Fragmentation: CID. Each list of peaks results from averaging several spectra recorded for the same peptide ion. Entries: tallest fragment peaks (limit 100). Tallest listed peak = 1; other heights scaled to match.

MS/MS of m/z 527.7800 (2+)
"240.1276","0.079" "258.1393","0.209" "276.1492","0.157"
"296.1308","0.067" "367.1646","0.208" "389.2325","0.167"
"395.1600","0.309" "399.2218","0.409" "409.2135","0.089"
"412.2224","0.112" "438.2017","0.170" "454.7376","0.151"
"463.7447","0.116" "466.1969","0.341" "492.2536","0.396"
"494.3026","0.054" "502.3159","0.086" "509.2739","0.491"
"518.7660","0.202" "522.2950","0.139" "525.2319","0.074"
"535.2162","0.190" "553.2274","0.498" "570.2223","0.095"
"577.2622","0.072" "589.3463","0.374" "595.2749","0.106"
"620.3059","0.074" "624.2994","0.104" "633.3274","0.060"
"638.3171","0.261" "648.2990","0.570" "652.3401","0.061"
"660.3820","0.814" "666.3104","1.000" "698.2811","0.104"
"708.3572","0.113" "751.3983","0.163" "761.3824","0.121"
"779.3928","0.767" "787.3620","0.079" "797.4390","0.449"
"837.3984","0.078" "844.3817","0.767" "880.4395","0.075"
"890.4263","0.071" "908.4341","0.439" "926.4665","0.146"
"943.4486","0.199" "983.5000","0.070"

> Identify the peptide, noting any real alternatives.
AGEHASLLEK
Reliability: 0.99
Lower-ranked matches: none found

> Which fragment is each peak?
666.31: b7
660.38: y6
779.39: b8
648.30: b7-18
553.23: b6
797.44: y7
908.43: b9
399.22: y7^2+
492.25: y9^2+
589.35: y5
466.20: b5
395.16: b4
638.32: a7
258.14: y2-18
367.16: a4
518.77: prec-18^2+
535.22: b6-18
438.20: a5
389.23: y3
751.40: a8
276.15: y2
761.38: b8-18
463.74: y8^2+
409.21: internal HASL
502.32: y4
880.44: a9
525.23: a6
890.43: b9-18
983.50: y9
296.13: internal HAS